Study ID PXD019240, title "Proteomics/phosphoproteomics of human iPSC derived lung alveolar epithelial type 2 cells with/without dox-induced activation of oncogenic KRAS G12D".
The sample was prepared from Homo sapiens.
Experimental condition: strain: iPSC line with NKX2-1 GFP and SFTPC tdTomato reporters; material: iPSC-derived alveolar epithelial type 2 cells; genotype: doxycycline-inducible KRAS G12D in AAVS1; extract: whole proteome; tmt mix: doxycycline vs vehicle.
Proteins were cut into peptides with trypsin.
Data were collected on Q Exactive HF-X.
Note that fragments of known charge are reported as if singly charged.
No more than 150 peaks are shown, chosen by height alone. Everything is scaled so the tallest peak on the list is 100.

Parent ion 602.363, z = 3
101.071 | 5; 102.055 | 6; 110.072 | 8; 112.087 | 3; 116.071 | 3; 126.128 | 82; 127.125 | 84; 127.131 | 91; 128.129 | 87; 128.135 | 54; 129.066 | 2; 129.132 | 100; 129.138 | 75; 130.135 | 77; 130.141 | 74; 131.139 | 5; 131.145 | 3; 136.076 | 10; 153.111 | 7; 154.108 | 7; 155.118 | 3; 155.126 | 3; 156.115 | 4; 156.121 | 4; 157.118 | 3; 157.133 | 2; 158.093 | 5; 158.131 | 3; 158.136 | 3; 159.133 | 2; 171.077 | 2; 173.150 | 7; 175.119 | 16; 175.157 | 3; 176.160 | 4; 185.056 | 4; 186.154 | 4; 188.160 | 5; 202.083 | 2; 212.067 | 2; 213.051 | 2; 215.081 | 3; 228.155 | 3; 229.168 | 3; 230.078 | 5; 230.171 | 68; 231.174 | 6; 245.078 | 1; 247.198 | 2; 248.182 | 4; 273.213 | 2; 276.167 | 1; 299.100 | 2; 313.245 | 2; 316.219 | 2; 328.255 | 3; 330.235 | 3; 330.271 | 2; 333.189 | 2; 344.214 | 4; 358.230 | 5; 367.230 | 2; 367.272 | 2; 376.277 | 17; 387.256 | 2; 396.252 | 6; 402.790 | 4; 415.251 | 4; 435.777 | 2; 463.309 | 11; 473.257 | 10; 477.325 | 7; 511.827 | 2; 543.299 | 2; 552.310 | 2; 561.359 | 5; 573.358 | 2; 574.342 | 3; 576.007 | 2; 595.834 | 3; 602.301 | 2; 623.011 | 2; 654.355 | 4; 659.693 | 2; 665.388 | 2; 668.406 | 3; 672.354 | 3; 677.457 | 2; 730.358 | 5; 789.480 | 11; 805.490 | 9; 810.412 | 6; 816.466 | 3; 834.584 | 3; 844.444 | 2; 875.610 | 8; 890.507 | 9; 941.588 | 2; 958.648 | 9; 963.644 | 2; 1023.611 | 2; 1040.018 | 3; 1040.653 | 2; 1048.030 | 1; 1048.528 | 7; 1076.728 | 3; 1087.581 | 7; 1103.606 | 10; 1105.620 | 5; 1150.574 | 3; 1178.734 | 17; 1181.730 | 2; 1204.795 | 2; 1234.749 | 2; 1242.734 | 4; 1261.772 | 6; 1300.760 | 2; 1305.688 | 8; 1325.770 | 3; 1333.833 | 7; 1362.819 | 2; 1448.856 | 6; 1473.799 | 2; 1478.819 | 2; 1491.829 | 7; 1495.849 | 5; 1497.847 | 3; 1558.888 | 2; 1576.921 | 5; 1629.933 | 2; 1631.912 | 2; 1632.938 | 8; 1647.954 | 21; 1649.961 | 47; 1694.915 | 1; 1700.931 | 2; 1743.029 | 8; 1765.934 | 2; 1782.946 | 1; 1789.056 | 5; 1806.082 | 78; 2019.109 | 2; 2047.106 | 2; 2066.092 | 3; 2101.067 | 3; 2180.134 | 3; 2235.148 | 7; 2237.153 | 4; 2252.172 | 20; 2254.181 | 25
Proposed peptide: (tmt)-QDEQLQK(tmt)TK(tmt)
Posterior probability: 90%
Mods: a TMT 6/10/11-plex tag on the N-terminus, a TMT 6/10/11-plex tag on K7 and a TMT 6/10/11-plex tag on K9
Elemental formula: C70[13C]12H140N17[15N]3O24
Share of listed intensity explained: 56%
Cleavages seen: 6 of 8
Organism: Homo sapiens
Precursor neutral mass: 1804.067 Da
Order taken from the database: E3-Q4, L5-Q6
Peak annotations:
* 376.28 = y1
* 477.33 = y2
* 834.58 = y3
* 358.23 = b1
* 473.26 = b2
* 730.36 = b4
* 330.24 = a1
* 101.07 = imm Q
* 102.06 = imm E
* 230.17 = tag ion
* 126.13 = tag reporter
* 127.13 = tag reporter
* 127.13 = tag reporter
* 128.13 = tag reporter
* 128.14 = tag reporter
* 129.13 = tag reporter
* 129.14 = tag reporter
* 130.14 = tag reporter
* 130.14 = tag reporter
* 131.14 = tag reporter
* 131.15 = tag reporter
* 231.17 = tag ion M+1